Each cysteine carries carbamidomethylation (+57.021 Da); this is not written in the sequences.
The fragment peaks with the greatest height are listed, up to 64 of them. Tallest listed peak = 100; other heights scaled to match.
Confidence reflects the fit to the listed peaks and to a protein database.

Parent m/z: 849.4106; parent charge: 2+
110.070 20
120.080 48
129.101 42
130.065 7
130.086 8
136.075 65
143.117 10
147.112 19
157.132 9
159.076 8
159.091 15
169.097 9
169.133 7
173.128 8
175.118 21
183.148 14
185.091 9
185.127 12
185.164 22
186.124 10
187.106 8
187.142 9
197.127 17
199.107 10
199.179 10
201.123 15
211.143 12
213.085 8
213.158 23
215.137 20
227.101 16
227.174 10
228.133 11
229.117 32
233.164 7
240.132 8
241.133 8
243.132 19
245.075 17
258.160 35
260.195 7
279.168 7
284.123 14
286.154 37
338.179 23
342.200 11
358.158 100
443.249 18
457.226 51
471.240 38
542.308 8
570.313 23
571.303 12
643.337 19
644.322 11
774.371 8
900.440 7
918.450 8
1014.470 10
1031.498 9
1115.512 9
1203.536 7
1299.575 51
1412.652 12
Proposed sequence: WVLPSTAEVFDDYR - 0.90
Elemental formula: C79H112N18O24
Calculated monoisotopic mass: 1696.8097 Da
Error: -1.8 ppm
Bonds covered: 6 of 13
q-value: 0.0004
Observed mass: 1696.807 Da
Order taken from the database: W1-V2, P4-S5, A7-D12
Assignments:
110.070 20 unknown
120.080 48 imm(F)
129.101 42 unknown
130.065 7 unknown
130.086 8 unknown
136.075 65 imm(Y)
143.117 10 unknown
147.112 19 unknown
157.132 9 unknown
159.076 8 unknown
159.091 15 imm(W)
169.097 9 unknown
169.133 7 unknown
173.128 8 unknown
175.118 21 y1
183.148 14 unknown
185.091 9 unknown
185.127 12 unknown
185.164 22 unknown
186.124 10 unknown
187.106 8 unknown
187.142 9 unknown
197.127 17 unknown
199.107 10 unknown
199.179 10 unknown
201.123 15 unknown
211.143 12 unknown
213.085 8 unknown
213.158 23 unknown
215.137 20 unknown
227.101 16 unknown
227.174 10 unknown
228.133 11 unknown
229.117 32 unknown
233.164 7 unknown
240.132 8 unknown
241.133 8 unknown
243.132 19 unknown
245.075 17 unknown
258.160 35 a2
260.195 7 unknown
279.168 7 unknown
284.123 14 unknown
286.154 37 b2
338.179 23 y2
342.200 11 unknown
358.158 100 unknown
443.249 18 unknown
457.226 51 unknown
471.240 38 unknown
542.308 8 unknown
570.313 23 unknown
571.303 12 unknown
643.337 19 unknown
644.322 11 unknown
774.371 8 unknown
900.440 7 unknown
918.450 8 unknown
1014.470 10 y8
1031.498 9 unknown
1115.512 9 y9
1203.536 7 unknown
1299.575 51 y11
1412.652 12 y12

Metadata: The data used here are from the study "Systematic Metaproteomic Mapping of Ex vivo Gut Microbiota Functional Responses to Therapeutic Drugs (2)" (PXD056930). Sample conditions: organism: human gut metagenome; material: feces (ex vivo cultured gut microbiota). Peptides were generated by digestion with trypsin. Instrument = Orbitrap Exploris 480; fragmentation = HCD.